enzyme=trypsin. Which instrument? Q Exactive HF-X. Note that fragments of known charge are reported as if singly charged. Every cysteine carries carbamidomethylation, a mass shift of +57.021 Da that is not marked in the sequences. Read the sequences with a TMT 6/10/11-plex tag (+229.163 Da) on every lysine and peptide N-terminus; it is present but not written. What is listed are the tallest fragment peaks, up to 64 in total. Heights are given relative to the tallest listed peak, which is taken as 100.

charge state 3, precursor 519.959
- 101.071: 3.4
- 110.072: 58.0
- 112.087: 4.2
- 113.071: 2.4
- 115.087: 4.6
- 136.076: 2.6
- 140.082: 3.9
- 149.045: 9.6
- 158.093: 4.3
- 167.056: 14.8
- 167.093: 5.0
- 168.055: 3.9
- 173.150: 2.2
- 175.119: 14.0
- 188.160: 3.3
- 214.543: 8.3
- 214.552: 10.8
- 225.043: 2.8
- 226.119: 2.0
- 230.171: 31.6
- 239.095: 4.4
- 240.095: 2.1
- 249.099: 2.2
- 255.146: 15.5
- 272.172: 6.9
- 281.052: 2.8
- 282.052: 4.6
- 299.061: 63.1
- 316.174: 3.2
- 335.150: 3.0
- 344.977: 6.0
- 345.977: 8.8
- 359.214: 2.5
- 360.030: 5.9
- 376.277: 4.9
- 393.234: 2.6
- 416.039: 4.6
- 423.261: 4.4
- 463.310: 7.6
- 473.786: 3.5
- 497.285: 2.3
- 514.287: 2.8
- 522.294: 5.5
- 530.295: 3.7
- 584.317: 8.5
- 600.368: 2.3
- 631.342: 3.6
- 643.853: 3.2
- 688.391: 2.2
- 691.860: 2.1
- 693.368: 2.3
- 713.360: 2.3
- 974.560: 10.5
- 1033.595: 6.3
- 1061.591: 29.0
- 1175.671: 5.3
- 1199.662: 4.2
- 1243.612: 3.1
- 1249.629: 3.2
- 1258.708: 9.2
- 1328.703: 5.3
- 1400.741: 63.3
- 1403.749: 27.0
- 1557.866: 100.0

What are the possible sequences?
{"EKEESPQPR": "99%"}

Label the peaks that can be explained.
- 1557.866: parent
- 230.171: intact tag
- 1061.591: b5
- 255.146: y2-NH3
- 175.119: y1
- 974.560: b4
- 584.317: y5
- 272.172: y2
- 1033.595: a5
- 522.294: b5-H2O^2
- 423.261: b3^2
- 158.093: y1-NH3
- 112.087: imm. R-NH3
- 1199.662: y8
- 101.071: imm. Q
- 643.853: b7^2
- 514.287: parent-NH3^3
- 359.214: b1
- 713.360: y6
- 497.285: y4